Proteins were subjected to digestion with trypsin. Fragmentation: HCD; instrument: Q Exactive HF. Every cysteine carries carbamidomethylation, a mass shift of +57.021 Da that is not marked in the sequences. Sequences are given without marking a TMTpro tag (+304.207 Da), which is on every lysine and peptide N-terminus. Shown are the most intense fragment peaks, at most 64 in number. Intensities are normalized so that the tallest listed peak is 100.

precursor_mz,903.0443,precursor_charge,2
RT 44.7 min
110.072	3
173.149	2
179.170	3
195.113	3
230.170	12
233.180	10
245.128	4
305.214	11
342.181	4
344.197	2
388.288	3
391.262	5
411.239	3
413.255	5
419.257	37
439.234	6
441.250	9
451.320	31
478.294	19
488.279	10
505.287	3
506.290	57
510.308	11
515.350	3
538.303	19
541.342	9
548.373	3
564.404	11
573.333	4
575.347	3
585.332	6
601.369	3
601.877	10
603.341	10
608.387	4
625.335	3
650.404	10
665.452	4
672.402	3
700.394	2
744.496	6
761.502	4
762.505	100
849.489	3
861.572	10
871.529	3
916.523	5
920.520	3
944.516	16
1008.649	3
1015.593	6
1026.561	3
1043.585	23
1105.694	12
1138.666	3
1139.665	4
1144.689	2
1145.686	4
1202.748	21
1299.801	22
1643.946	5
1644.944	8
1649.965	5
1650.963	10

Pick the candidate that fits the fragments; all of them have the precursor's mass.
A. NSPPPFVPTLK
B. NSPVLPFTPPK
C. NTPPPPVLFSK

Option: A; peptide: NSPPPFVPTLK.

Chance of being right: 0.99
Fragment matches:
| m/z | ion |
|---|---|
| 195.11 | int(PP) |
| 245.13 | int(PF) |
| 305.21 | tag ion |
| 342.18 | int(PPF) |
| 344.20 | int(PFV) |
| 391.26 | a1 |
| 419.26 | b1 |
| 439.23 | int(PPPF) |
| 441.25 | int(PPFV) |
| 451.32 | y1 |
| 478.29 | a2 |
| 488.28 | b2-H2O |
| 506.29 | b2 |
| 538.30 | int(PPPFV) |
| 564.40 | y2 |
| 575.35 | a3 |
| 585.33 | b3-H2O |
| 601.88 | y8^2 |
| 603.34 | b3 |
| 650.40 | y9^2 |
| 665.45 | y3 |
| 672.40 | a4 |
| 700.39 | b4 |
| 744.50 | y4-H2O |
| 762.51 | y4 |
| 861.57 | y5 |
| 916.52 | a6 |
| 944.52 | b6 |
| 1008.65 | y6 |
| 1015.59 | a7 |
| 1026.56 | b7-NH3 |
| 1043.59 | b7 |
| 1105.69 | y7 |
| 1202.75 | y8 |
| 1299.80 | y9 |